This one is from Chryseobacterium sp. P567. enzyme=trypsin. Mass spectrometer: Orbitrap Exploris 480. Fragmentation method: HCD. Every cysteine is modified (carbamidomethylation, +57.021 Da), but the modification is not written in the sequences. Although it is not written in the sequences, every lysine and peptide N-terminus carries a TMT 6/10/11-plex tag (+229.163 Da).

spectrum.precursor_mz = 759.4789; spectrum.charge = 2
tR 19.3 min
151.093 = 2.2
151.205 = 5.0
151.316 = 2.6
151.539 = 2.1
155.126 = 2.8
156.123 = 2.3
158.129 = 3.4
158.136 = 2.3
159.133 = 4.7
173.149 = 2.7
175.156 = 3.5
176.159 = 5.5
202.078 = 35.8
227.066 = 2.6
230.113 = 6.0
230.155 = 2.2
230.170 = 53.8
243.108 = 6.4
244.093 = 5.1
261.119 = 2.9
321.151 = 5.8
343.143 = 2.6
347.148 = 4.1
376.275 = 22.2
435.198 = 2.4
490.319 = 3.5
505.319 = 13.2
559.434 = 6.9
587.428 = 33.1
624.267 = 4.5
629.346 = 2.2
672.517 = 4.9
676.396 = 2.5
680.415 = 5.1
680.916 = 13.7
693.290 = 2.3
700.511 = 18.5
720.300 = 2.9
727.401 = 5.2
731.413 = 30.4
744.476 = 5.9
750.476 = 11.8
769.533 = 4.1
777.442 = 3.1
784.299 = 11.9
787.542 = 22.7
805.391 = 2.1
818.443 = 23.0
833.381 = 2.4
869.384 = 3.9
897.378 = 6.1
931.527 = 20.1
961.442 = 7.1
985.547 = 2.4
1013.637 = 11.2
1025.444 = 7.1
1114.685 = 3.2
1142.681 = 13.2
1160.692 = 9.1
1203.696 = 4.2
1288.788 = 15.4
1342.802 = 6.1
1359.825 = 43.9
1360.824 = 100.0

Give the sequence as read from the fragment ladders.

The precursor sits at m/z 759.4789 with charge 2+, so the neutral mass is 1516.943 Da.

Start at 19.018 (water plus a proton) and follow the y series from the C-terminus:
y1 376.275: +357.257 = K(+229.16)
y2 505.319: +129.044 = E
y4 731.413: +226.094 = a mass that would fit E + P
y5 818.443: +87.030 = S
y6 931.527: +113.084 = L/I
Final y -> MH+: 586.42 = K(+229.16) with the terminal +229.16

Reading from the N-terminal end, the b series starts at a proton (1.007):
b1 587.428: +586.421 = K(+229.16) with the terminal +229.16
b2 700.511: +113.083 = L/I
b3 787.542: +87.031 = S
b5 1013.637: +226.095 = a mass that would fit E + P
b6 1142.681: +129.044 = E
From the final b ion to the full peptide (MH+, water subtracted): 357.26 = K(+229.16)

Reading, N- to C-terminus: KLS<226.095>EK (unresolved stretches are given as masses). L stands for leucine or isoleucine, which have the same mass.

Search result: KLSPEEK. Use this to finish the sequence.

PE weighs 226.095, for the gap of 226.095.
Peptide mass: 1516.943 Da (calculated).

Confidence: 0.90
Explained peaks: 230.170 (whole tag), 376.275 (y1), 505.319 (y2), 559.434 (a1), 587.428 (b1), 672.517 (a2), 700.511 (b2), 731.413 (y4), 750.476 (prec-H2O^2), 769.533 (b3-H2O), 787.542 (b3), 818.443 (y5), 931.527 (y6), 1013.637 (b5), 1114.685 (a6), 1142.681 (b6)